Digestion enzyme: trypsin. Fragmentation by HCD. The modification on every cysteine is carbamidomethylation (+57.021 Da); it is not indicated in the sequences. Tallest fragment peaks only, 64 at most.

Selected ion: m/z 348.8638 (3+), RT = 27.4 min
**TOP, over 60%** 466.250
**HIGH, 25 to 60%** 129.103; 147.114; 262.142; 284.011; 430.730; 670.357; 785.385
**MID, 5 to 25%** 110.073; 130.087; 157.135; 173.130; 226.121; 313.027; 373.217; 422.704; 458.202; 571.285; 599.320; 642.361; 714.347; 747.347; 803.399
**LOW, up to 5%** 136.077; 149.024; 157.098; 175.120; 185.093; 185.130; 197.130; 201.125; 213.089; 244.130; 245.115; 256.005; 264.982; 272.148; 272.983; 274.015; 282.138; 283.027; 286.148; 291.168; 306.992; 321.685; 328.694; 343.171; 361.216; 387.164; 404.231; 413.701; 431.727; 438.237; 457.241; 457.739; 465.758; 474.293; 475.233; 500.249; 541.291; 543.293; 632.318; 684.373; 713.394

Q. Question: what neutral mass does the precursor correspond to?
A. 1043.570 Da = 3 × (m/z − 1.00728).

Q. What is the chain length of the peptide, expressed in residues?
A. It has 9 residues.

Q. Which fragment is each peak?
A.
mz,ion
147.114,y1
262.142,y2
474.293,y4
373.217,y6++
430.730,y7++
466.250,y8++
185.130,b2
571.285,b5
286.148,b5++
684.373,b6
129.103,y1-H2O
130.087,y1-NH3
244.130,y2-H2O
245.115,y2-NH3
457.241,y8-H2O++
457.739,y8-NH3++
157.135,a2
543.293,a5
387.164,internal DRD
458.202,internal ADRD
500.249,internal DRDL

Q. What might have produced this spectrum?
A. LADRDLVDK (confidence 99%)

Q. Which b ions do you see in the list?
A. b2, b5 and b6.

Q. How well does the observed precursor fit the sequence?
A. The error is +8.1 ppm, given a calculated m/z of 348.8610.

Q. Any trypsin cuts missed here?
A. Yes, 1; the enzyme did not cut after R4.